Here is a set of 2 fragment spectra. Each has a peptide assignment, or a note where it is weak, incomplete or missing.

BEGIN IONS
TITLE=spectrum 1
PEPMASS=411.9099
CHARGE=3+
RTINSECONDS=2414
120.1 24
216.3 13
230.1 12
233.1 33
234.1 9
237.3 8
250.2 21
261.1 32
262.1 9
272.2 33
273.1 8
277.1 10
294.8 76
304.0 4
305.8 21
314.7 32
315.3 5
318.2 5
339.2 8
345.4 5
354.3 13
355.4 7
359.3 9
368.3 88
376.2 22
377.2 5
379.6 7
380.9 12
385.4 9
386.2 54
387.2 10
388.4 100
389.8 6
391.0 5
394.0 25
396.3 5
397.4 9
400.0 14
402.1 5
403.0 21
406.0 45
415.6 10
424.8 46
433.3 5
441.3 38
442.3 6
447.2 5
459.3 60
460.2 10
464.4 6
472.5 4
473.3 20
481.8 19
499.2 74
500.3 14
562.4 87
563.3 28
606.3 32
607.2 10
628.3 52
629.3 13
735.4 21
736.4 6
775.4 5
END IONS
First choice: (+229.16)-GVNFEAVLR (confidence 55%)
Ions assigned:
386.2  b2
424.8  y7 2+
406.0  p-H2O 3+
120.1  imm(F)
230.1  y4 2+
315.3  b4-H2O 2+

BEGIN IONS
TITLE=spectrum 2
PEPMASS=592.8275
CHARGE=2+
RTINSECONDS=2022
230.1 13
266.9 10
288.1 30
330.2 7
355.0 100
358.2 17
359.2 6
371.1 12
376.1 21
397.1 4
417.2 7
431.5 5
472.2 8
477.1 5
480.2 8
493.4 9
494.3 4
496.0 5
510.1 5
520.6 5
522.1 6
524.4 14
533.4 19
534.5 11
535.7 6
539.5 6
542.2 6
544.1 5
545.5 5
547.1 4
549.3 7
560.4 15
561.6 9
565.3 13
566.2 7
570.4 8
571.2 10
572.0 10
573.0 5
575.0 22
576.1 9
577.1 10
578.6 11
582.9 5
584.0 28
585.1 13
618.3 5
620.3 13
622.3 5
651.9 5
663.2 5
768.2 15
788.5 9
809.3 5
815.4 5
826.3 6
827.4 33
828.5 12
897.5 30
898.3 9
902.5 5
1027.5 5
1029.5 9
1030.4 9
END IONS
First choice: (+229.16)-SFTSSSALR (confidence 55%)
Ions assigned:
288.1  y2
897.5  b7
584.0  p-H2O 2+
533.4  y5
620.3  y6
565.3  b3
898.3  b7 isotope
826.3  b6

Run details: Biological source: Homo sapiens. The sample: strain: SH-SY5Y; material: cell lysate; extract: streptavidin enrichment of probe-labelled proteins. The protease here was trypsin. MS/MS on Orbitrap Fusion Lumos, fragmentation by CID. Expect fragment mass errors of up to 0.5 m/z.